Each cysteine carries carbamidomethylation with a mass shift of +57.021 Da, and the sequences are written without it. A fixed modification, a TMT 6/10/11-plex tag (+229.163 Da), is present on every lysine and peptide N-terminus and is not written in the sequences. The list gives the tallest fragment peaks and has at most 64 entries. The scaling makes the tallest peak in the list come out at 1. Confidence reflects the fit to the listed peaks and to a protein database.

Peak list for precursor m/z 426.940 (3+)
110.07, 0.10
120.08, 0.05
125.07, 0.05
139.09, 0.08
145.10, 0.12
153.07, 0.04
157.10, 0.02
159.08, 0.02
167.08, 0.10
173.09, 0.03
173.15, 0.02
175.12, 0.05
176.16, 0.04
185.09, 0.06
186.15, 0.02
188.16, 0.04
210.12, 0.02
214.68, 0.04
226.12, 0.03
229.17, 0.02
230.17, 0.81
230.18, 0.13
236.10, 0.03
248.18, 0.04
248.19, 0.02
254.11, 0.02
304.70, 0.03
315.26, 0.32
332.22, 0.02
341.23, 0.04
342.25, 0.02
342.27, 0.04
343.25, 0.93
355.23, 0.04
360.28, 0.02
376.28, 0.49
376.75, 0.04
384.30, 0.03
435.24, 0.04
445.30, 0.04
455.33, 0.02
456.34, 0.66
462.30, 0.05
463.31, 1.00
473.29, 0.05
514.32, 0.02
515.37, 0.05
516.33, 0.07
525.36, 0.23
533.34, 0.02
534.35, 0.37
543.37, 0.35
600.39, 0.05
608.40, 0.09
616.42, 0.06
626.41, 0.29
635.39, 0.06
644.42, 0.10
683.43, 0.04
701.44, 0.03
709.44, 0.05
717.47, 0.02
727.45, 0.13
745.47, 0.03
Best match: IISTTASK (prob. 99%)
Modified residues: only the fixed ones
Monoisotopic mass: 1277.7960 Da
Precursor neutral mass: 1277.798 Da
Matched peaks: y1 at 376.28; y2 at 463.31; y3 at 534.35; y4 at 635.39; b1 at 343.25; b2 at 456.34; b3 at 543.37; b4 at 644.42; b5 at 745.47; y2-H2O at 445.30; y3-H2O at 516.33; b3-H2O at 525.36; b4-H2O at 626.41; b5-H2O at 727.45; a1 at 315.26; a3 at 515.37; a4 at 616.42; a5 at 717.47; int TA-CO at 145.10; int AS at 159.08; int TA at 173.09; tag ion at 230.17

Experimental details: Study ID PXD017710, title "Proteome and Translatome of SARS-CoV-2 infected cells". Sample species: Homo sapiens. The sample: run type: fraction series; material: cells; fraction: 6. The peptides result from digestion with trypsin. These are HCD spectra acquired on Q Exactive HF.